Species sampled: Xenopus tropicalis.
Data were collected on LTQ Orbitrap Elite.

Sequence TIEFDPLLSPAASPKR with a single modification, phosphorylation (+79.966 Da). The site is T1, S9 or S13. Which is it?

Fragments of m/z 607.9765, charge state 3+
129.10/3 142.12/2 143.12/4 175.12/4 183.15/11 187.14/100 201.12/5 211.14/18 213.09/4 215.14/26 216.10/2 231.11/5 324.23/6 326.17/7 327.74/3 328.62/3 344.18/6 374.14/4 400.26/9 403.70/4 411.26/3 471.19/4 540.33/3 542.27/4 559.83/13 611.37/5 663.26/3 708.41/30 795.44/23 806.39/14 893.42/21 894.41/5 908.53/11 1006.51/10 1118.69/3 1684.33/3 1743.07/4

The assignment to S13 agrees with y7++ at 403.70 and y7 at 806.39, while the assignment to S9 does not. On the basis of b2 at 215.14, y7 at 806.39 and y8 at 893.42, the site that fits is S13, not T1. The modification is located at S13, i.e. TIEFDPLLSPAAS[+79.9663]PKR.

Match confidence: 0.99
Annotated peaks: 175.12 (y1); 183.15 (int. PL-CO); 187.14 (a2); 201.12 (int. LS); 211.14 (int. PL); 213.09 (int. DP); 215.14 (b2); 324.23 (int. PLL); 326.17 (b3-H2O); 344.18 (b3); 400.26 (y3); 403.70 (y7++); 411.26 (int. PLLS); 540.33 (y5-H3PO4); 559.83 (y11-H3PO4++); 611.37 (y6-H3PO4); 708.41 (y7-H3PO4); 795.44 (y8-H3PO4); 806.39 (y7); 893.42 (y8); 908.53 (y9-H3PO4); 1006.51 (y9)